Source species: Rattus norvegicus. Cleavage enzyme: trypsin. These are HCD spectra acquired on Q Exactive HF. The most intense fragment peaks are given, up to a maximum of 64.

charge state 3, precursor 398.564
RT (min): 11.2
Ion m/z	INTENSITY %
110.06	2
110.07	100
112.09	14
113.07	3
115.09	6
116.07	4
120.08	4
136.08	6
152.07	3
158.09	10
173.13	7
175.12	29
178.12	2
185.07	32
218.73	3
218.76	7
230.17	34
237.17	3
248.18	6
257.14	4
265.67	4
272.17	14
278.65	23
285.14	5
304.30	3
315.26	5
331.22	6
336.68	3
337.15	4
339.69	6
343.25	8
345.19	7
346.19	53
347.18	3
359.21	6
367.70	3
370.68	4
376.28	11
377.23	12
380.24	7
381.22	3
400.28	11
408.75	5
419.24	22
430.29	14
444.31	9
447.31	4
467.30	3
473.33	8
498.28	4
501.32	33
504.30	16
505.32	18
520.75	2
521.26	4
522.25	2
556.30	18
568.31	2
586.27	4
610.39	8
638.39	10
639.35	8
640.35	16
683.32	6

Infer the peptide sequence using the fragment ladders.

The neutral mass calculated from the precursor m/z 398.564 and charge 3+ is 1192.670 Da.

y-ion series, C-terminus onward, starting at 19.018 (water plus a proton):
y1 175.12: +156.10 = R
y2 272.17: +97.05 = P
y3 419.24: +147.07 = F
y4 556.30: +137.06 = H
The whole peptide (MH+) lies 637.38 above the last y ion, matching a gap of unknown composition

b series, read from the N-terminus, beginning at a proton (1.007):
b1 331.22: +330.21 = T with the terminal +229.16
b2 430.29: +99.07 = V
b3 501.32: +71.03 = A
b4 638.39: +137.07 = H

Matched peptide: [TMT6plex]-TVAHHFPR. Calculated mass: 1192.667 Da.

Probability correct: 99%
Fragment assignments: 110.07 = imm H, 112.09 = imm R-NH3, 120.08 = imm F, 158.09 = y1-NH3, 175.12 = y1, 230.17 = whole tag, 257.14 = int(HF-CO), 272.17 = y2, 278.65 = y4²⁺, 285.14 = int(HF), 331.22 = b1, 347.18 = y5²⁺, 419.24 = y3, 430.29 = b2, 473.33 = a3, 501.32 = b3, 556.30 = y4, 610.39 = a4, 638.39 = b4